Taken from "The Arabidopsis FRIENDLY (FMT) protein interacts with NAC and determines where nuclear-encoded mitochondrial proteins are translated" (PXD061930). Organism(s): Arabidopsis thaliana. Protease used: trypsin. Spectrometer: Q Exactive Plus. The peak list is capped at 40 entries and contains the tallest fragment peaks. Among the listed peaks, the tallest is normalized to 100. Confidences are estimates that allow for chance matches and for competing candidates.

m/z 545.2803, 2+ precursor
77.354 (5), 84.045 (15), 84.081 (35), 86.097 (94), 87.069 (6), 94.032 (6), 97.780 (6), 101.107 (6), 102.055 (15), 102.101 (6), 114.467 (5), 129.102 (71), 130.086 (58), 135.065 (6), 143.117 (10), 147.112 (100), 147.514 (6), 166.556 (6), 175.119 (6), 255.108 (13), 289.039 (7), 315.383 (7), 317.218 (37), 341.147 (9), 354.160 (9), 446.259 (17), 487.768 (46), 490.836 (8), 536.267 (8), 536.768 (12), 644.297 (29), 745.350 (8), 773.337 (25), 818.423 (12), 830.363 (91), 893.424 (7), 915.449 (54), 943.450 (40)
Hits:
1. DRGVSEEGIK - 0.99
Modifications: none
Chemical formula: C44H76N14O18
Precursor mass error: -0.1 ppm
Explained intensity: 86%
Ion assignments:
ion	m/z
y1	147.112
y3	317.218
y4	446.259
y8	818.423
y9 2+	487.768
b6	644.297
b7	773.337
b8	830.363
b9	943.450
y1-H2O	129.102
y1-NH3	130.086
b2-NH3	255.108
a7	745.350
a9	915.449
precursor-NH3 2+	536.768
imm. E-H2O	84.045
imm. K-NH3	84.081
imm. L/I	86.097
imm. K	101.107
imm. E	102.055